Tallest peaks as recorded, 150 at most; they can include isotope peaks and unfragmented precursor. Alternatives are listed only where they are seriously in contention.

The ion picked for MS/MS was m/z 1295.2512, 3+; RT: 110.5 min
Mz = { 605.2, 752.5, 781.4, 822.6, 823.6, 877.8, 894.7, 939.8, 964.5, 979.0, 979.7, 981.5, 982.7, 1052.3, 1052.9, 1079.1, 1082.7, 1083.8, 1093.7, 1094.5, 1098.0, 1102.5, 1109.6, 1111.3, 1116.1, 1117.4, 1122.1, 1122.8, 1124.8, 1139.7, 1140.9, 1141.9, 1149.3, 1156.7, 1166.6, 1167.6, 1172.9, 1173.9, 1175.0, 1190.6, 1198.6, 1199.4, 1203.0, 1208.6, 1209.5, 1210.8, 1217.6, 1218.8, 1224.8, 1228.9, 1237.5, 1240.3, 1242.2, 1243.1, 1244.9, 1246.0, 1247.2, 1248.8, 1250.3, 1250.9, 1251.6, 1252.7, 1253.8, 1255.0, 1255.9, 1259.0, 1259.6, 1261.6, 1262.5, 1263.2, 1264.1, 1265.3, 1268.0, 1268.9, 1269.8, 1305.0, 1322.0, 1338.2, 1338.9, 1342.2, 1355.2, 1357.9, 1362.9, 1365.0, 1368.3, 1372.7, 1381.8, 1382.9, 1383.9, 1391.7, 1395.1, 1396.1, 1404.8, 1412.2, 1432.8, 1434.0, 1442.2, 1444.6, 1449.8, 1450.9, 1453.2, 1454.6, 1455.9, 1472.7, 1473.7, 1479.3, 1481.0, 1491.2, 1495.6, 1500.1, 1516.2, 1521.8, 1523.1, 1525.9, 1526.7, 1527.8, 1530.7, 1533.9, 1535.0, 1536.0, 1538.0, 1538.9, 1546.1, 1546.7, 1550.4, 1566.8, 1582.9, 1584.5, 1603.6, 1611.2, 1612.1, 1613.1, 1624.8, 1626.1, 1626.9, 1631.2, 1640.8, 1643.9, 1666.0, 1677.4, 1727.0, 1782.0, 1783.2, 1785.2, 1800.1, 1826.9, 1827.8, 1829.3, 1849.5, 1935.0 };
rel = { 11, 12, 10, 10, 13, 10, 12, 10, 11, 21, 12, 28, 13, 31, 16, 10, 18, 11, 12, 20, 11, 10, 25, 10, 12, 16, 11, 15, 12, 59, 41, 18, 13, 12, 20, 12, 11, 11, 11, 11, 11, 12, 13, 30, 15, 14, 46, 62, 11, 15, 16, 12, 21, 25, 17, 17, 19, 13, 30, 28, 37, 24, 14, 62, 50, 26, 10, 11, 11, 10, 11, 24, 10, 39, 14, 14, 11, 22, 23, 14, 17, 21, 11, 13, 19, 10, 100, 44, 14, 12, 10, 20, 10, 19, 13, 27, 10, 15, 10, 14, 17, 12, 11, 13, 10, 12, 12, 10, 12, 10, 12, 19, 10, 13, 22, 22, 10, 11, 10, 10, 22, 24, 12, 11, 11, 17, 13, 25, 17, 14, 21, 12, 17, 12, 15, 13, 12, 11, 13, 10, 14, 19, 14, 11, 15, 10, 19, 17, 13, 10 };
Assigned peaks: y6 752.5; y7 823.6; y8 894.7; y10 1082.7; y11 1139.7; y12 1268.9; y13 1381.8; y14 1481.0; y15 1538.0; y16 1624.8; y18 1826.9; y28(2+) 1525.9; y29(2+) 1582.9; b31(2+) 1566.8; y9 or b10 981.5; y12-NH3 or b24(2+) 1251.6; y10 M+1 1083.8; y11 M+1 1140.9; y12 M+1 1269.8; y13 M+1 1382.9; y15 M+1 1538.9
Peptide candidates:
1. GQTCGLCGNFNDIQTDDFKTTSGVIEGTSAAFGNTWK (0.99)
Formula: C166H251N45O59S2 | Theoretical neutral mass: 3882.7465 Da | Source protein: VWFD domain-containing protein (MUC5ACL, A0A8V0ZTK4) | Protein positions: 516-552 | Taxon: Gallus gallus

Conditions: Organism: Gallus gallus. Recorded for this sample: strain: Lohmann Tradition laying hens; material: egg vitelline membrane; time: 28 days storage; treatment: storage at 4 °C. Cleavage enzyme: trypsin. Instrument | LTQ Orbitrap Velos. Expect fragment mass errors of up to 0.5 m/z.